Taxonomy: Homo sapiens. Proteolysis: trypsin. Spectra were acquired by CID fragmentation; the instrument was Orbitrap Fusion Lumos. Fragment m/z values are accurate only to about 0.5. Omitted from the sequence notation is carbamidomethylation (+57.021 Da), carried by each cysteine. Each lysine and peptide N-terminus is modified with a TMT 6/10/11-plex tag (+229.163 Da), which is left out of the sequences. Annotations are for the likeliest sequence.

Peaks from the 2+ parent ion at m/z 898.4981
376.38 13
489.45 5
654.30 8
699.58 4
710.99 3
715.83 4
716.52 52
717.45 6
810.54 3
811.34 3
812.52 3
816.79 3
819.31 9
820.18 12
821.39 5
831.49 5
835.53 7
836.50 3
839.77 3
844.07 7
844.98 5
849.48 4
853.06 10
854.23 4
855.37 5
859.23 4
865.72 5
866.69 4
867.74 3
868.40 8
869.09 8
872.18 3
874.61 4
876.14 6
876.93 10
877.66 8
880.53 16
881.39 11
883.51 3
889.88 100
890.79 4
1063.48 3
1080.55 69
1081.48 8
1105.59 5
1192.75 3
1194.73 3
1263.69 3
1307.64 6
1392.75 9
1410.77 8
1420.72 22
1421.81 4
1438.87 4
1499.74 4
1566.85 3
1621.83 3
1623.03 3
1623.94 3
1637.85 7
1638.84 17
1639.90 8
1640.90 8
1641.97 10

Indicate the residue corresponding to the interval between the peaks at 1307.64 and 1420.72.
Observed difference: 113.08. Matching residue: leucine or isoleucine (L/I). Residue mass: 113.08.

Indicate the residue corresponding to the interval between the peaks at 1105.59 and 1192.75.
The gap equals 87.16 and corresponds to serine (S), which has a residue mass of 87.03.

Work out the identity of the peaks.
* 376.38 = y1 +K
* 489.45 = y2 +I
* 716.52 = y4 +NL
* 831.49 = y5 +D
* 1105.59 = y8 +GGC
* 1192.75 = y9 +S
* 1263.69 = y10 +A
* 1410.77 = y11 +F
* 1080.55 = b8
* 1307.64 = b10 +NL
* 1420.72 = b11 +I
* 699.58 = y4-NH3
* 1063.48 = b8-NH3
* 1392.75 = y11-H2O or a11
* 889.88 = prec-H2O++
* 717.45 = y4 isotope
* 1081.48 = b8 isotope
* 1421.81 = b11 isotope

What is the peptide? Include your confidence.
1) RFASGGCDNLIK | very strong, 99%

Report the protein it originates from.
Protein SEC13 homolog (SEC13, P55735), residues 181 to 192.